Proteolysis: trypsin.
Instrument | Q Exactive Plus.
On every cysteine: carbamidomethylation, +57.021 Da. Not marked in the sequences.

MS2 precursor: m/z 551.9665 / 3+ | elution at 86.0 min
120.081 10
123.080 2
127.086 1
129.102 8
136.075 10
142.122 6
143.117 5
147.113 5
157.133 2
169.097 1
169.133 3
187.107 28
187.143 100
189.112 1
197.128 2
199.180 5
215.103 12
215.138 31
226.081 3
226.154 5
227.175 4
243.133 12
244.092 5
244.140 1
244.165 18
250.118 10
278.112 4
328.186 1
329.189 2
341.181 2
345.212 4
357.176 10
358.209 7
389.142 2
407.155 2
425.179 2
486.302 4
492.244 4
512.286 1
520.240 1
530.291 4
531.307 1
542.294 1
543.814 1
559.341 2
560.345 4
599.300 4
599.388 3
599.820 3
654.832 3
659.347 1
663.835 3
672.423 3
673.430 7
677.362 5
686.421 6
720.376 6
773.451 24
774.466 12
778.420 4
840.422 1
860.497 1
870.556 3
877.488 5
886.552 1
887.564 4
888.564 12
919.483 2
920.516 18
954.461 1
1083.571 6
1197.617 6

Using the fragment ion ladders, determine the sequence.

Precursor m/z 551.9665 at 3+ works out to 1652.878 Da neutral mass.

y series | from C-terminus | start H2O + H+ (19.018):
y1 147.113: +128.095 = K
y2 244.165: +97.052 = P
y3 358.209: +114.044 = N
y4 486.302: +128.093 = K
y5 599.388: +113.086 = L/I
y6 686.421: +87.033 = S
y7 773.451: +87.030 = S
y8 920.516: +147.065 = F
y9 1083.571: +163.055 = Y
y10 1197.617: +114.046 = N
From the end of the y ladder to the whole peptide (MH+): 456.27 = a gap (residues unknown)

These steps get as far as <gap 456.27>NYFSSLKNPK, leaving the gaps open. Mass does not tell L from I, so L stands for either.

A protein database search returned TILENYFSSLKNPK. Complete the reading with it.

TILE accounts for the 456.27 gap (calc. 456.258).
The whole peptide comes to 1652.877 Da, against 1652.878 measured.

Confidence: very high, 99%
Annotated peaks:
187.143 → a2+
215.138 → b2+
773.451 → y7+
244.165 → y2+
920.516 → y8+
243.133 → int(LE)
120.081 → Imm-F
357.176 → int(LEN)
250.118 → int(NY-CO)
136.075 → Imm-Y
129.102 → y1-H2O+
358.209 → y3+
1083.571 → y9+
1197.617 → y10+
686.421 → y6+
720.376 → y12++
199.180 → int(IL-CO)
244.092 → int(EN)
147.113 → y1+
226.154 → y2-H2O+
227.175 → int(IL)
278.112 → int(NY)
486.302 → y4+
663.835 → y11++
654.832 → y11-H2O++
226.081 → int(EN-H2O)
599.388 → y5+
341.181 → y3-NH3+
425.179 → int(NYF)
389.142 → int(ENY-H2O)
197.128 → b2-H2O+
407.155 → int(ENY)
542.294 → y9++
520.240 → int(LENY)
Likely co-fragmented peptide: DVLTITLTPK, 2+, precursor 550.83. Ions: b2+ 215.103, b3+ 328.186, y3+ 345.212, y5+ 559.341, y6+ 672.423, y8+ 886.552